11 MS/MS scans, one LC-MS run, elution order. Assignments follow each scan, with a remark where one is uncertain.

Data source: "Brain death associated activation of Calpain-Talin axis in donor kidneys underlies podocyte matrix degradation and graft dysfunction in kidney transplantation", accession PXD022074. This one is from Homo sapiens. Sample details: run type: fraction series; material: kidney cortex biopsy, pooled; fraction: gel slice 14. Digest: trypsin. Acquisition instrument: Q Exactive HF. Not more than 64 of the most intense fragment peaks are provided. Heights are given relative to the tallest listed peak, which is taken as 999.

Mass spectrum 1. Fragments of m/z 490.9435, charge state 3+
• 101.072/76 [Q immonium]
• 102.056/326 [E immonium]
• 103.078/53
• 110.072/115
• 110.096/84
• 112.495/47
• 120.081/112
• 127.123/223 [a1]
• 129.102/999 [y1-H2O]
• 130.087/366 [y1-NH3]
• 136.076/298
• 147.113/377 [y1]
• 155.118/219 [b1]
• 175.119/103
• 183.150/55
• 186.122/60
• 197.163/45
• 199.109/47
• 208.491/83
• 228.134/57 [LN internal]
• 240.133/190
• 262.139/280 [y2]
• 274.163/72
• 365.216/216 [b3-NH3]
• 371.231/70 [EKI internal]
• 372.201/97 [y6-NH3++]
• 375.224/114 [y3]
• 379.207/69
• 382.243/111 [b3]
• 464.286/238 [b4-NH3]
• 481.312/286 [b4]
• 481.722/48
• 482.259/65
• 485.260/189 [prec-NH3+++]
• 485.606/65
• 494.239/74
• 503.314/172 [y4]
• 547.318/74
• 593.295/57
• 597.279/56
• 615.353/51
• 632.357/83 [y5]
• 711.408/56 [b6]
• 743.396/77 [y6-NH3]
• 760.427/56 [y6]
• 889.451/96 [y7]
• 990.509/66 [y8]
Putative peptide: (+26.02)-KLNVTEQEKIDK, fairly confident, 90%
Observed mass: 1469.809 Da
Stretches of unproven order: L2-N3

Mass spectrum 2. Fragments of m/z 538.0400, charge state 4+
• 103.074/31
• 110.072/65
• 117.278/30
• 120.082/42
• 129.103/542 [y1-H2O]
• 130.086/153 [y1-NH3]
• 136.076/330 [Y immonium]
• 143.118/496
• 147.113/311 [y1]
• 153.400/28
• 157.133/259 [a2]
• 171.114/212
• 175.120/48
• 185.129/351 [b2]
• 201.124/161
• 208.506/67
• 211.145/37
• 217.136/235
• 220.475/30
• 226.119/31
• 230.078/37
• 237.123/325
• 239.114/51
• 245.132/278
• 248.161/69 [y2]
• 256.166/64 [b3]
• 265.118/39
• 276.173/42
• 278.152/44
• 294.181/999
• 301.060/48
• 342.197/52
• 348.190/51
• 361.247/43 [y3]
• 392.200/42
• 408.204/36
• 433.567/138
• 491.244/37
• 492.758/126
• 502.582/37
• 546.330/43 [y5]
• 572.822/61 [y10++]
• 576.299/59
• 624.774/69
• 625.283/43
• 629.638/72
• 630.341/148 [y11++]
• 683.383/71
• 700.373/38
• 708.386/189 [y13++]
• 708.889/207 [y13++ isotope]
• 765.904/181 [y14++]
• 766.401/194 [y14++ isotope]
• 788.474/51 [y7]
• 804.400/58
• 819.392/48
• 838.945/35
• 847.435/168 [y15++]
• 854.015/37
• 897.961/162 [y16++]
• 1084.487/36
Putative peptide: LAAVTYN(+0.98)GVDNNKNKGQLTK, confident, 98%
Observed mass: 2148.131 Da
Stretches of unproven order: L1-A2, G8-V9, N11-K13, N14-K15, G16-Q17

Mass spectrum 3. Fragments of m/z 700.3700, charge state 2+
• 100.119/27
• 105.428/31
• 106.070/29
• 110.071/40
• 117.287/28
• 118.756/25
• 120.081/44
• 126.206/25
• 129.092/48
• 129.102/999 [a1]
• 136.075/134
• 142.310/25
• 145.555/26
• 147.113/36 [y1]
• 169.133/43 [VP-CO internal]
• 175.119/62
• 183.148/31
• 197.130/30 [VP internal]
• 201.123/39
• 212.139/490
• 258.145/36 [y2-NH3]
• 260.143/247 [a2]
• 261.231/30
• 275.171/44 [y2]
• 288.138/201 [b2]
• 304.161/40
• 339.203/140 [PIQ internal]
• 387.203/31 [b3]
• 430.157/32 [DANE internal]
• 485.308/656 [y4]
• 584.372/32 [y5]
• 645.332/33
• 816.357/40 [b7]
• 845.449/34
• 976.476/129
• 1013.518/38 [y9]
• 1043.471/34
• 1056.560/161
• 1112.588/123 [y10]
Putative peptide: (+57.02)-VMVDANEVPIQK, tentative, 40%; or VM(+57.02)VDANEVPIQK, doubtful, 30%
Too few site-determining ions to place the modification firmly.
Observed mass: 1398.725 Da

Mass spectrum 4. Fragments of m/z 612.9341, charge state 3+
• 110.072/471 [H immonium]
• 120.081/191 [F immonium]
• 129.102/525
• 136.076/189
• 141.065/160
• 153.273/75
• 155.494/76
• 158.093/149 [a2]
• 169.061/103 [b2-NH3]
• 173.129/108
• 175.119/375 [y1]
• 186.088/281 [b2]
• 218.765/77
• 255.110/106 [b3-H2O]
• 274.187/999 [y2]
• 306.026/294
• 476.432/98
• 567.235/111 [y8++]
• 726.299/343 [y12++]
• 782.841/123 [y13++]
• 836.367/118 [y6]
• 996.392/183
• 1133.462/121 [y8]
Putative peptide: ANSLGGGFHC(+57.02)WTC(+57.02)DVR, confident, 99%
Observed mass: 1835.780 Da
Peptide ends: one end was not made by the enzyme
Stretches of unproven order: A1-N2, G5-F8, H9-C10, W11-D14

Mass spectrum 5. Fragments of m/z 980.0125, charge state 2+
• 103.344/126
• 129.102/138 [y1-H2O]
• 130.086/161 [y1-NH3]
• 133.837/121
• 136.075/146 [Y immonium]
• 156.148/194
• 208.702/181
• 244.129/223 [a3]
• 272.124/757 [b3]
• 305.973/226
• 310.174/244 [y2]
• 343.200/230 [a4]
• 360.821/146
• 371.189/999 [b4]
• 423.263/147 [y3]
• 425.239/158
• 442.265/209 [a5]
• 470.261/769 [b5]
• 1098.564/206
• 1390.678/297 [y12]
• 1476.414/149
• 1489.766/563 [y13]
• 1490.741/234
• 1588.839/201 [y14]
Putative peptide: N(+0.98)GVVVVATSNRPPEDLYK, fairly confident, 85%
Observed mass: 1958.010 Da
Stretches of unproven order: N1-V3, A7-D15, Y17-K18

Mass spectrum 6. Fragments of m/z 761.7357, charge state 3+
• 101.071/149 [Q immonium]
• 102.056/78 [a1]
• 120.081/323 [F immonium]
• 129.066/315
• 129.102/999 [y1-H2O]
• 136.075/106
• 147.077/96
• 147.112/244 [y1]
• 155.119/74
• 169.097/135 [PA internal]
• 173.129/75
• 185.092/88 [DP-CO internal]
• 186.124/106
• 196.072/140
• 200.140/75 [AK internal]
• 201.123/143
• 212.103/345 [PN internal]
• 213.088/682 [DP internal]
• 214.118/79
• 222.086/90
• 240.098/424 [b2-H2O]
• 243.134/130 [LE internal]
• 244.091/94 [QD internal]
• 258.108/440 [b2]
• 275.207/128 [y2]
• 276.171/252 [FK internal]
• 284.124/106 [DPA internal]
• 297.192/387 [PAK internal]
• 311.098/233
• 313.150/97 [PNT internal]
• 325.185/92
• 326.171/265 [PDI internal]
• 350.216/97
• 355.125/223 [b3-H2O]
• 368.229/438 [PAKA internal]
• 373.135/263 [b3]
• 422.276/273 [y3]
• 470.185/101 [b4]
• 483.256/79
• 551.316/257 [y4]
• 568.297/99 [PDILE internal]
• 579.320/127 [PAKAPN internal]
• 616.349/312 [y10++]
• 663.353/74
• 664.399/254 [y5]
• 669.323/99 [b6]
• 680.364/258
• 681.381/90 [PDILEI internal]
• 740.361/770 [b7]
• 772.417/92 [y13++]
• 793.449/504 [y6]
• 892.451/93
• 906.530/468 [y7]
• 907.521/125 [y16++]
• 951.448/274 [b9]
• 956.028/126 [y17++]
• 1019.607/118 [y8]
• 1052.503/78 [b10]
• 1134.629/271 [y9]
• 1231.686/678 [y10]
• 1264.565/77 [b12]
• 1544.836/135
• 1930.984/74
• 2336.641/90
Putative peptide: (+27.99)-TQDPAKAPNTPDILEIEFKK, fairly confident, 85%
Observed mass: 2282.185 Da
Stretches of unproven order: T1-Q2, A5-K6, P8-N9

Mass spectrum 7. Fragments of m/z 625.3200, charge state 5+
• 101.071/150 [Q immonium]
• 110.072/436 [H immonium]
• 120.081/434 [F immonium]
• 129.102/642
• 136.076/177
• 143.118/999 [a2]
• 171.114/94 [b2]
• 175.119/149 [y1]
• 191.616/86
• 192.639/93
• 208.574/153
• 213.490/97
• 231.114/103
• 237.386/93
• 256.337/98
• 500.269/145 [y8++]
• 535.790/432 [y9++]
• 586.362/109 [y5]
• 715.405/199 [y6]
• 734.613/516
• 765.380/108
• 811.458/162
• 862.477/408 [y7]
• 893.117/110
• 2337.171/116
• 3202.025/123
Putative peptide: AVQFTEEKFGQAEKTELDAHFENLLAR with an M+1 precursor, fairly confident, 85%
Observed mass: 3121.564 Da (M+1 peak)
Stretches of unproven order: A1-V2, Q3-D18, N23-A26

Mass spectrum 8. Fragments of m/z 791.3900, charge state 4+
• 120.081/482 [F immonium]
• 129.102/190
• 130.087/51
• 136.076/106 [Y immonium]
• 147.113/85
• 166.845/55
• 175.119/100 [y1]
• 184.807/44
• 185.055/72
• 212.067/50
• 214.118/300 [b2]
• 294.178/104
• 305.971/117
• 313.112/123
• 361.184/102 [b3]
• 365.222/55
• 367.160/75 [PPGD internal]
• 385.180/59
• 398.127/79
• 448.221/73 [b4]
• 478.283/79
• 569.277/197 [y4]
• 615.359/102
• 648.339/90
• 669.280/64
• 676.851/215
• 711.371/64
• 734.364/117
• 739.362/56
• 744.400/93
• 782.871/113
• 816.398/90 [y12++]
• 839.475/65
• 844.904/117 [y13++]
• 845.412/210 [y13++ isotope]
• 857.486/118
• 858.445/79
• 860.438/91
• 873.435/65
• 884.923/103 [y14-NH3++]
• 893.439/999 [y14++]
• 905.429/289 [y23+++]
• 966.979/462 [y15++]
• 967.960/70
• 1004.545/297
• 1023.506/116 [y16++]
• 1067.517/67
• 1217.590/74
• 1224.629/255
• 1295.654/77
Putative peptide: VNFSPPGDTNSLFPGTWYLERVDEQHR with an M+1 precursor, fairly confident, 85%; or VNFSPPGDTN(+0.98)SLFPGTWYLERVDEQHR, doubtful, 5%
The extra dalton could be deamidation or an isotope peak.
Observed mass: 3161.531 Da (M+1 peak)
Stretches of unproven order: V1-N2, P5-S11, T16-D23, E24-H26

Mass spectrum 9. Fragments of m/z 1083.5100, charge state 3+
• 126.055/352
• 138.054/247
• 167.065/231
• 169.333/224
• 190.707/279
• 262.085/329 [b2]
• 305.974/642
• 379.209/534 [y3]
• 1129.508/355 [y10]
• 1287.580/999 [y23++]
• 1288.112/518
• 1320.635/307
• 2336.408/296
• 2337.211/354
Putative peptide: TC(+57.02)IDALPLTMNSSEKQETVC(+57.02)IFGTGDFGR with an M+1 precursor, tentative, 50%; or TC(+57.02)IDALPLTMN(+0.98)SSEKQETVC(+57.02)IFGTGDFGR, doubtful, 5%
The extra dalton could be deamidation or an isotope peak.
Observed mass: 3247.508 Da (M+1 peak)

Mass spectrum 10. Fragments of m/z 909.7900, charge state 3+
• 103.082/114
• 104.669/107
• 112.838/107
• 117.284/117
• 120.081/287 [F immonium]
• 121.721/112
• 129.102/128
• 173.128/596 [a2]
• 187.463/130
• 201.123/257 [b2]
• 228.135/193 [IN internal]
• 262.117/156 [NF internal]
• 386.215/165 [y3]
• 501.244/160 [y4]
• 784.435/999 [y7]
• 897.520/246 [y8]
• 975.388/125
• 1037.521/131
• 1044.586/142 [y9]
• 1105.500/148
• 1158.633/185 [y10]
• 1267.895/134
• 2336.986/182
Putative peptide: TVVN(+0.98)GKEC(+57.02)INFASFNFLGLLDNPR with an M+1 precursor, leaning, 70%; or TVVNGKEC(+57.02)IN(+0.98)FASFNFLGLLDNPR with an M+1 precursor, doubtful, 15%; or TVVNGKEC(+57.02)INFASFNFLGLLDNPR with an M+2 precursor, doubtful, 5%
The extra dalton could be deamidation or an isotope peak.
Observed mass: 2726.348 Da (M+1 peak)

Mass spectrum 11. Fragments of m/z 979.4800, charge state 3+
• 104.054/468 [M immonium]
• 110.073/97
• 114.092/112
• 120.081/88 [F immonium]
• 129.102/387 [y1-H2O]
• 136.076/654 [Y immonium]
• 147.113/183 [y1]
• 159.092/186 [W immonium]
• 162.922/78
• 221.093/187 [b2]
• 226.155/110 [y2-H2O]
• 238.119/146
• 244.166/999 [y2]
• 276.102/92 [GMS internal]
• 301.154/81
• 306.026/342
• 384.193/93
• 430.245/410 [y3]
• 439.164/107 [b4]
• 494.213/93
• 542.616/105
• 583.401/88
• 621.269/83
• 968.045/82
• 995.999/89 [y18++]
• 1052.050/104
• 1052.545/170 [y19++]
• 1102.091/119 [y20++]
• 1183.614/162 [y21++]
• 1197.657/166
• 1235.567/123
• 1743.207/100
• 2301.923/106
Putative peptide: YGMSMYVLGMAEEFKGEIAVN(+0.98)ALWPK with an M+1 precursor, leaning, 80%; or YGMSMYVLGMAEEFKGEIAVNALWPK with an M+2 precursor, doubtful, 10%
The extra dalton could be deamidation or an isotope peak.
Observed mass: 2935.418 Da (M+1 peak)